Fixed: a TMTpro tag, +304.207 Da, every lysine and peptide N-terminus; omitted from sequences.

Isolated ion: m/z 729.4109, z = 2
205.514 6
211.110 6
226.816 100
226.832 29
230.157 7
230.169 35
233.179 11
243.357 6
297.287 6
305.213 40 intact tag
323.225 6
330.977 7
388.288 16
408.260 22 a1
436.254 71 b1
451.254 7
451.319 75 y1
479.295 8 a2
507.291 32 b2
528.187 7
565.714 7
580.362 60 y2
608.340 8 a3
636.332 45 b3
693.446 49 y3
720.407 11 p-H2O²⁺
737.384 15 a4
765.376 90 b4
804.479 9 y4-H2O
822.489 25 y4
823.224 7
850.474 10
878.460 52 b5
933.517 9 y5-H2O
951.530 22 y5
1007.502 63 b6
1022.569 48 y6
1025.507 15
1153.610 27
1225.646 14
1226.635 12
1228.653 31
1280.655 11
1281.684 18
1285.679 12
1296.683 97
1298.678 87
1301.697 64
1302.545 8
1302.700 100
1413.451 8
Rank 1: MAEEIEK (high)
Chemical formula: C51[13C]14H110N10[15N]4O20S
Calculated mass: 1456.8093 Da
Precursor mass error: -1.4 ppm
Explained intensity: 49%
Bonds covered: 6 of 6
Protein: histidine kinase (kdpD, Q6MLZ7)
Position in protein: 271-277
Measured neutral mass: 1456.807 Da
Stretches of unproven order: none

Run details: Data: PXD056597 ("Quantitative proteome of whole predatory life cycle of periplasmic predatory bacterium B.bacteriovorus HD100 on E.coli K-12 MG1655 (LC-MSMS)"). The sample was prepared from Bdellovibrio bacteriovorus HD100. Proteins were proteolysed with trypsin. Note that the instrument was Orbitrap Fusion Lumos.